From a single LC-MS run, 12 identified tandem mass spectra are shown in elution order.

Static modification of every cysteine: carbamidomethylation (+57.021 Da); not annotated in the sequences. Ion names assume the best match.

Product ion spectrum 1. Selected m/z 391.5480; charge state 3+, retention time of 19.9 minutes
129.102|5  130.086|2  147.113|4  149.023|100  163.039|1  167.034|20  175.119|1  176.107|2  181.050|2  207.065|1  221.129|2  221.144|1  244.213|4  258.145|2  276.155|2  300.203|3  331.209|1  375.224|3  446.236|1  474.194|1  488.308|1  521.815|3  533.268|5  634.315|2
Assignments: 147.113 (y1+), 276.155 (y2+), 375.224 (y3+), 488.308 (y4+), 129.102 (y1-H2O+), 130.086 (y1-NH3+), 258.145 (y2-H2O+)
ID: KGQQNELVEK (prob. 90%)
Mass error: +2.1 ppm
Residues the ladder does not order: K1-E6

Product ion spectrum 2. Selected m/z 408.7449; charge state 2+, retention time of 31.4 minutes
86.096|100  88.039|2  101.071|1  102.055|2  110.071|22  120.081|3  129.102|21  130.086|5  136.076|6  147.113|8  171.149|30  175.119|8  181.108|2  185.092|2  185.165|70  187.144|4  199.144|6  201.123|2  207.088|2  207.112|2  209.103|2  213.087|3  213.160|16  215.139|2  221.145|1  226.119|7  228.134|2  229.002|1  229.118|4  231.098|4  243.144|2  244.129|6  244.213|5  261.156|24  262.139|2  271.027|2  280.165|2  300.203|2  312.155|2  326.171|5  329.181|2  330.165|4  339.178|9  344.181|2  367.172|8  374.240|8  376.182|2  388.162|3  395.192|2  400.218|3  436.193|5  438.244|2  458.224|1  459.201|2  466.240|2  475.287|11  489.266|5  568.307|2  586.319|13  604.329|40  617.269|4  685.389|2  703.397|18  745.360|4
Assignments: 147.113 (y1+), 261.156 (y2+), 374.240 (y3+), 475.287 (y4+), 604.329 (y5+), 703.397 (y6+), 213.160 (b2+), 129.102 (y1-H2O+), 130.086 (y1-NH3+), 243.144 (y2-H2O+), 244.129 (y2-NH3+), 586.319 (y5-H2O+), 685.389 (y6-H2O+), 185.165 (a2+), 187.144 (TL-CO internal), 201.123 (VE-CO internal), 213.087 (ET-H2O internal), 215.139 (TL internal), 228.134 (LN internal), 229.118 (VE internal), 231.098 (ET internal), 312.155 (VET-H2O internal), 326.171 (ETL-H2O internal), 329.181 (TLN internal), 330.165 (VET internal), 344.181 (ETL internal), 458.224 (ETLN internal), 86.096 (imm. L/I), 102.055 (imm. E)
ID: LVETLNK (prob. 99%)
Mass error: -0.0 ppm
Residues the ladder does not order: none

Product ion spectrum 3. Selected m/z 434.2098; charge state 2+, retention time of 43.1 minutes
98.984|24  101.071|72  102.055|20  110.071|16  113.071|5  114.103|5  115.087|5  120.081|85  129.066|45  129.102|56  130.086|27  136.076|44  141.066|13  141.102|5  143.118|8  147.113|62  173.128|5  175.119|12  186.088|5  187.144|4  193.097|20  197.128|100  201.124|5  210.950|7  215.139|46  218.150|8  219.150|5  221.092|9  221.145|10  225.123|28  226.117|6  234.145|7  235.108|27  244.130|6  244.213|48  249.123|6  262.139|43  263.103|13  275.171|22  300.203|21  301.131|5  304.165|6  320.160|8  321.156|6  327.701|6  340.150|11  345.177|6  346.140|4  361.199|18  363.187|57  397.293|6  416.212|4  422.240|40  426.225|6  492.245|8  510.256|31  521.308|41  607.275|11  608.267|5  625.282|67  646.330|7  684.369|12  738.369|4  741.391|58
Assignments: 147.113 (y1+), 262.139 (y2+), 363.187 (y3+), 510.256 (y4+), 625.282 (y5+), 738.369 (y6+), 129.102 (y1-H2O+), 130.086 (y1-NH3+), 244.130 (y2-H2O+), 345.177 (y3-H2O+), 492.245 (y4-H2O+), 607.275 (y5-H2O+), 225.123 (b2-H2O+), 340.150 (b3-H2O+), 102.055 (a1+), 215.139 (a2+), 120.081 (imm. F)
ID: ELDFTDK (prob. 99%)
Mass error: +3.3 ppm
Residues the ladder does not order: none

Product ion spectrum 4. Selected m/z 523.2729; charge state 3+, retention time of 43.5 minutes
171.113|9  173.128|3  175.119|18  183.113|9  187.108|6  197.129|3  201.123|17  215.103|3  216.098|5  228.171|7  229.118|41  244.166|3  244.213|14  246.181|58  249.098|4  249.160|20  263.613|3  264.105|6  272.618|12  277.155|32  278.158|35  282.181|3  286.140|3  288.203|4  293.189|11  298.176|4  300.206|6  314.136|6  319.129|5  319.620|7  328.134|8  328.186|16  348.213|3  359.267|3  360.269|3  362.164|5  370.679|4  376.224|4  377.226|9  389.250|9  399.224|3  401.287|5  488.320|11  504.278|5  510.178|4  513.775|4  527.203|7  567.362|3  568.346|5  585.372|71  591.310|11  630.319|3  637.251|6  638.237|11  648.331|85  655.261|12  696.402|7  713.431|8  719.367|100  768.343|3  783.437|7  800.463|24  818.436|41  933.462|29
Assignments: 175.119 (y1+), 288.203 (y2+), 401.287 (y3+), 488.320 (y4+), 585.372 (y5+), 293.189 (y5++), 713.431 (y6+), 800.463 (y7+), 527.203 (b4+), 264.105 (b4++), 655.261 (b5+), 328.134 (b5++), 768.343 (b6+), 567.362 (y5-H2O+), 568.346 (y5-NH3+), 696.402 (y6-NH3+), 348.213 (y6-H2O++), 783.437 (y7-NH3+), 249.098 (b2-NH3+), 510.178 (b4-NH3+), 637.251 (b5-H2O+), 638.237 (b5-NH3+), 319.129 (b5-H2O++), 319.620 (b5-NH3++), 298.176 (PSL internal)
ID: QHM[+15.9949]NQLSQPSLLR (prob. 99%)
Mass error: +2.0 ppm
Residues the ladder does not order: Q1-N4
Probably mixed in: LDVAGSDITR (2+), giving 229.118 (b2+), 328.186 (b3+), 389.250 (y3+), 399.224 (b4+), 504.278 (y4+), 591.310 (y5+), 648.331 (y6+), 719.367 (y7+), 818.436 (y8+), 933.462 (y9+)

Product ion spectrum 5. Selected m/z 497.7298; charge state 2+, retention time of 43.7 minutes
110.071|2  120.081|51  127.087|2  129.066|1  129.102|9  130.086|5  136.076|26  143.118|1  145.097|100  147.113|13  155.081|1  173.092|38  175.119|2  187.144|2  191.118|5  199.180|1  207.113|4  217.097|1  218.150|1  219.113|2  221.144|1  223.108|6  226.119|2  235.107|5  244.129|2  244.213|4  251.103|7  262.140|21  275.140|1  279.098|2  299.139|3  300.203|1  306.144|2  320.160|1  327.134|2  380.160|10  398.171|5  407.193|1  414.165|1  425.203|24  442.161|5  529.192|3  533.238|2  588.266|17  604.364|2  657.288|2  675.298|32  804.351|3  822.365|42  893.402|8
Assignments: 147.113 (y1+), 262.140 (y2+), 425.203 (y3+), 588.266 (y4+), 675.298 (y5+), 822.365 (y6+), 893.402 (y7+), 173.092 (b2+), 320.160 (b3+), 407.193 (b4+), 129.102 (y1-H2O+), 130.086 (y1-NH3+), 244.129 (y2-H2O+), 657.288 (y5-H2O+), 804.351 (y6-H2O+), 155.081 (b2-H2O+), 145.097 (a2+), 191.118 (AF-CO internal), 207.113 (FS-CO internal), 217.097 (FS-H2O internal), 219.113 (AF internal), 223.108 (SY-CO internal), 235.107 (FS internal), 251.103 (SY internal), 279.098 (YD internal), 299.139 (YY-CO internal), 306.144 (AFS internal), 327.134 (YY internal), 380.160 (FSY-H2O internal), 398.171 (FSY internal), 414.165 (SYY internal), 442.161 (YYD internal), 529.192 (SYYD internal), 120.081 (imm. F), 136.076 (imm. Y)
ID: TAFSYYDK (prob. 99%)
Mass error: +0.7 ppm
Residues the ladder does not order: none

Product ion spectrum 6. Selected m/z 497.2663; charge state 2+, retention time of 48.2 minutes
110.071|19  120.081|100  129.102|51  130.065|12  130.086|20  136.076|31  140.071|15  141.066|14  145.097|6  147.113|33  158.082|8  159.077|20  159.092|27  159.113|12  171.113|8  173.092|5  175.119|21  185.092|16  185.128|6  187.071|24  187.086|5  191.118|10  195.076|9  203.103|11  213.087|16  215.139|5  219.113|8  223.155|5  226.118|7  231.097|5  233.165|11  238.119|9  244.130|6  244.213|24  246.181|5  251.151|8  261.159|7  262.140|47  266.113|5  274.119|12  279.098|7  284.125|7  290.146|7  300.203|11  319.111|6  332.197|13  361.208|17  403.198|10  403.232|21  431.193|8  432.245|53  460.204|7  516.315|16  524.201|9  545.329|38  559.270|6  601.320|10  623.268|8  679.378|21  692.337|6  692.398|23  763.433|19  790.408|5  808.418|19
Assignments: 147.113 (y1+), 262.140 (y2+), 361.208 (y3+), 432.245 (y4+), 545.329 (y5+), 692.398 (y6+), 763.433 (y7+), 231.097 (b2+), 129.102 (y1-H2O+), 130.086 (y1-NH3+), 244.130 (y2-H2O+), 213.087 (b2-H2O+), 284.125 (b3-H2O+), 431.193 (b4-H2O+), 203.103 (a2+), 332.197 (AFI internal), 120.081 (imm. F)
ID: ETAFIAVDK (prob. 99%)
Mass error: +0.2 ppm
Residues the ladder does not order: E1-T2
Probably mixed in: GEEYLLDR (2+), giving 175.119 (y1+), 187.071 (b2+), 290.146 (y2+), 403.232 (y3+), 516.315 (y4+), 679.378 (y5+), 808.418 (y6+)

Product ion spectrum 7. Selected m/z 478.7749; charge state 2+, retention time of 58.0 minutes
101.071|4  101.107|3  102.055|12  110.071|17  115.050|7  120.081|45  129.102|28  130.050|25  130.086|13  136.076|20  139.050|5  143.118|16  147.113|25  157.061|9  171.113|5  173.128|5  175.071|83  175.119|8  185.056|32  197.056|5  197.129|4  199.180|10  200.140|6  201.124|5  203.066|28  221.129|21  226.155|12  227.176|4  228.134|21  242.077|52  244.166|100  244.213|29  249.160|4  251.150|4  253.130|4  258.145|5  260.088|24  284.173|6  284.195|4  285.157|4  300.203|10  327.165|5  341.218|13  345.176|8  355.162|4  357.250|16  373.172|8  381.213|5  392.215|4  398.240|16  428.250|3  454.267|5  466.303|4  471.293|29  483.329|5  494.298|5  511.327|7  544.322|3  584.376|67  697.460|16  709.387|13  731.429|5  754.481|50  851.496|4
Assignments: 147.113 (y1+), 244.166 (y2+), 357.250 (y3+), 471.293 (y4+), 584.376 (y5+), 697.460 (y6+), 754.481 (y7+), 203.066 (b2+), 260.088 (b3+), 373.172 (b4+), 129.102 (y1-H2O+), 130.086 (y1-NH3+), 226.155 (y2-H2O+), 454.267 (y4-NH3+), 185.056 (b2-H2O+), 242.077 (b3-H2O+), 355.162 (b4-H2O+), 175.071 (a2+), 345.176 (a4+), 143.118 (GL-CO internal), 171.113 (GL internal), 199.180 (LI-CO internal), 200.140 (IN-CO internal), 227.176 (LI internal), 228.134 (IN internal), 258.145 (SGL internal), 284.195 (GLI internal), 341.218 (LIN internal), 398.240 (GLIN internal), 101.107 (imm. K)
ID: DSGLINLPK (prob. 99%)
Mass error: +1.5 ppm
Residues the ladder does not order: D1-S2

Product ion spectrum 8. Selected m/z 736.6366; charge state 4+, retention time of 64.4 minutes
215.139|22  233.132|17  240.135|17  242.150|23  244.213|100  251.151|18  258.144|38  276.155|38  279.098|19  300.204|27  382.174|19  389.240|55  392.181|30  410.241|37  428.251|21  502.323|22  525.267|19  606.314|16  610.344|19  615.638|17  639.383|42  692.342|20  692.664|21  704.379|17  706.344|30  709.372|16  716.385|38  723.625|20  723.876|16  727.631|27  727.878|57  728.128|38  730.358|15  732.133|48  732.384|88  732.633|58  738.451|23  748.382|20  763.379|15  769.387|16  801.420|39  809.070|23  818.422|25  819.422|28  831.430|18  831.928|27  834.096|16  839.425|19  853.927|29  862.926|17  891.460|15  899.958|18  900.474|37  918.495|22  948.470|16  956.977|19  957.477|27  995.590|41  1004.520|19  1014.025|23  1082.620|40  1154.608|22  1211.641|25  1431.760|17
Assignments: 276.155 (y2+), 389.240 (y3+), 502.323 (y4+), 639.383 (y5+), 738.451 (y6+), 995.590 (y9+), 1082.620 (y10+), 610.344 (y11++), 1431.760 (y13+), 716.385 (y13++), 831.430 (y15++), 899.958 (y16++), 956.977 (y17++), 839.425 (y22+++), 704.379 (y25++++), 428.251 (b4+), 706.344 (b6+), 819.422 (b7+), 918.495 (b8+), 862.926 (b15++), 258.144 (y2-H2O+), 948.470 (y17-NH3++), 1004.520 (y18-H2O++), 410.241 (b4-H2O+), 525.267 (b5-H2O+), 801.420 (b7-H2O+), 748.382 (b13-NH3++), 853.927 (b15-H2O++), 732.133 (precursor-H2O++++), 732.384 (precursor-NH3++++), 251.151 (HI internal), 279.098 (DY internal), 392.181 (LDY internal), 732.633 (precursor-NH3++++ isotope), 831.928 (y15++ isotope), 957.477 (y17++ isotope)
ID: EGKLDYIVLNHTEPDHSGSLVHILEK (prob. 99%)
Mass error: +1.2 ppm
Residues the ladder does not order: G2-L4, D5-Y6, T12-E13, P14-D15, G18-L20, E25-K26

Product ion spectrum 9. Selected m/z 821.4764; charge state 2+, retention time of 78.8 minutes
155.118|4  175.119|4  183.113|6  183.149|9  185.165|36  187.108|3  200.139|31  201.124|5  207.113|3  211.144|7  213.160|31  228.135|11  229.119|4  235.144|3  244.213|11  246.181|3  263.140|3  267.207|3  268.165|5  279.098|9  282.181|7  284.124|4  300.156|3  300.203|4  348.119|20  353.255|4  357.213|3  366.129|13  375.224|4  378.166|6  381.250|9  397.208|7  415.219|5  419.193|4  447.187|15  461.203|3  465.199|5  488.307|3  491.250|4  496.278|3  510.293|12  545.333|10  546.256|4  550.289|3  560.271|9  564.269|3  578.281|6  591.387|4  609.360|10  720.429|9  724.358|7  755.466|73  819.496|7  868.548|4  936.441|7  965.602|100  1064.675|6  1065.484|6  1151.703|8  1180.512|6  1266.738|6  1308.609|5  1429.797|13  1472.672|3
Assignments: 246.181 (y2+), 375.224 (y3+), 488.307 (y4+), 545.333 (y5+), 755.466 (y7+), 868.548 (y8+), 965.602 (y9+), 1064.675 (y10+), 1151.703 (y11+), 1266.738 (y12+), 1429.797 (y13+), 213.160 (b2+), 491.250 (b4+), 578.281 (b5+), 357.213 (y3-H2O+), 560.271 (b5-H2O+), 185.165 (a2+), 550.289 (a5+), 183.149 (PI-CO internal), 187.108 (SV internal), 201.124 (EV-CO internal), 211.144 (PI internal), 229.119 (EV internal), 235.144 (VY-CO internal), 263.140 (VY internal), 268.165 (PIG internal), 279.098 (YD internal), 300.156 (GIE internal), 348.119 (YDS-H2O internal), 366.129 (YDS internal), 378.166 (VYD internal), 381.250 (IPIG internal), 465.199 (VYDS internal), 510.293 (PIGIE internal), 591.387 (PIPIGI internal), 609.360 (PIGIEV internal)
ID: IVYDSVPIPIGIEVK (prob. 99%)
Mass error: -0.4 ppm
Residues the ladder does not order: I1-V2, P9-I10, V14-K15
Probably mixed in: NIVSFVEEAYKDEPDGIEYSR (3+), giving 175.119 (y1+), 228.135 (b2+), 724.358 (y6+), 936.441 (y8+), 1065.484 (y9+), 1180.512 (y10+), 1308.609 (y11+)

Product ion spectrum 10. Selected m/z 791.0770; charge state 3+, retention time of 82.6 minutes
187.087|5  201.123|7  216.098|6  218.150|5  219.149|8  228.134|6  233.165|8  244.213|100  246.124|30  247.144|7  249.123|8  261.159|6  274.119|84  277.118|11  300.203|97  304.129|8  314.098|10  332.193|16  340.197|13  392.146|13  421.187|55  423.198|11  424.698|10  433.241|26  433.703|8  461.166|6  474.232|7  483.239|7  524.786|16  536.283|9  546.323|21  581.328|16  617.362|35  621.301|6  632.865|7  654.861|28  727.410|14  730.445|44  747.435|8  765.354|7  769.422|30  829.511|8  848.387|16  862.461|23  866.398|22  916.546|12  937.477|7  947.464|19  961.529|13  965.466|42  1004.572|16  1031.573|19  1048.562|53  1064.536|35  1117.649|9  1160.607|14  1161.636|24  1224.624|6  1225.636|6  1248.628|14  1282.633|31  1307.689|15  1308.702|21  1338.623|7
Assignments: 218.150 (y2+), 332.193 (y3+), 433.241 (y4+), 546.323 (y5+), 617.362 (y6+), 730.445 (y7+), 829.511 (y8+), 916.546 (y9+), 1031.573 (y10+), 1160.607 (y11+), 1307.689 (y12+), 423.198 (b4+), 536.283 (b5+), 765.354 (b7+), 866.398 (b8+), 433.703 (b8++), 965.466 (b9+), 483.239 (b9++), 1064.536 (b10+), 201.123 (y2-NH3+), 848.387 (b8-H2O+), 424.698 (b8-H2O++), 947.464 (b9-H2O+), 474.232 (b9-H2O++), 937.477 (a9+), 392.146 (FED internal), 1308.702 (y12+ isotope)
ID: LGHDINDTVVFEDSVLALTNAK (prob. 99%)
Mass error: +1.0 ppm
Residues the ladder does not order: L1-D4, N6-D7, A21-K22

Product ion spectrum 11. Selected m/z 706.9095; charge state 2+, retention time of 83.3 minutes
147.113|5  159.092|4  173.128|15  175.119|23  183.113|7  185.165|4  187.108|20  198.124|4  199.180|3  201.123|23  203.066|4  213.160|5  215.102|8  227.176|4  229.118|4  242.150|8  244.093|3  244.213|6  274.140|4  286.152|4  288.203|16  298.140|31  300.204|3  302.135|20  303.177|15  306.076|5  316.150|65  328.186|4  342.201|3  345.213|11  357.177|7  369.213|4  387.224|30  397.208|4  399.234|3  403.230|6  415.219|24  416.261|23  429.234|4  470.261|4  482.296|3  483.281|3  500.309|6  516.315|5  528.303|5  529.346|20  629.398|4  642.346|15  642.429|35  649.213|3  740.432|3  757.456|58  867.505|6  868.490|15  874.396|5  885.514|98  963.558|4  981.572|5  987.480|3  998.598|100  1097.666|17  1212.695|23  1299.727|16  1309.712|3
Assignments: 175.119 (y1+), 303.177 (y2+), 416.261 (y3+), 529.346 (y4+), 642.429 (y5+), 757.456 (y6+), 885.514 (y7+), 998.598 (y8+), 1097.666 (y9+), 1212.695 (y10+), 1299.727 (y11+), 201.123 (b2+), 316.150 (b3+), 415.219 (b4+), 528.303 (b5+), 286.152 (y2-NH3+), 399.234 (y3-NH3+), 740.432 (y6-NH3+), 867.505 (y7-H2O+), 868.490 (y7-NH3+), 981.572 (y8-NH3+), 183.113 (b2-H2O+), 298.140 (b3-H2O+), 397.208 (b4-H2O+), 173.128 (a2+), 387.224 (a4+), 500.309 (a5+), 185.165 (VL-CO internal), 187.108 (DV-CO internal), 199.180 (LL-CO internal), 203.066 (SD internal), 213.160 (VL internal), 215.102 (DV internal), 227.176 (LL internal), 229.118 (DL internal), 242.150 (LQ internal), 244.093 (QD internal), 302.135 (SDV internal), 328.186 (DVL internal), 342.201 (DLL internal), 357.177 (LQD internal), 470.261 (LQDL internal)
ID: LSDVLQDLLLQR (prob. 99%)
Mass error: +0.7 ppm
Residues the ladder does not order: none

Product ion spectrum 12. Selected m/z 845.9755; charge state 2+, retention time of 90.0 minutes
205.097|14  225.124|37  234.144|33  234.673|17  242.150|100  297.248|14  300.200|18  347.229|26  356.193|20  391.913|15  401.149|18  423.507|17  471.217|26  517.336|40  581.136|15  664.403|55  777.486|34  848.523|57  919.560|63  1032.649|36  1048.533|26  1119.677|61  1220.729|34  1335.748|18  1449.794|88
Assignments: 234.144 (y2+), 347.229 (y3+), 517.336 (y5+), 664.403 (y6+), 777.486 (y7+), 848.523 (y8+), 919.560 (y9+), 1032.649 (y10+), 1119.677 (y11+), 1220.729 (y12+), 1335.748 (y13+), 1449.794 (y14+), 242.150 (b2+), 356.193 (b3+), 471.217 (b4+), 225.124 (b2-NH3+), 205.097 (FG internal)
ID: LQNDTSLAALFGLLSK (prob. 99%)
Mass error: +3.7 ppm
Residues the ladder does not order: L1-Q2, G12-L13, S15-K16

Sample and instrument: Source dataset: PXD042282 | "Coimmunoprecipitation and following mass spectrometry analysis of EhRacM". Sampled organism(s): Entamoeba histolytica HM-1:IMSS. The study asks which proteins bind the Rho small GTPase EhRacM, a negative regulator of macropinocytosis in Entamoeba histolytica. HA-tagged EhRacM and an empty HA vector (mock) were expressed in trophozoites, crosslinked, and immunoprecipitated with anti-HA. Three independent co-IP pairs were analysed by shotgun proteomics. Proteolysis: trypsin. Spectra were acquired on Orbitrap Fusion Lumos.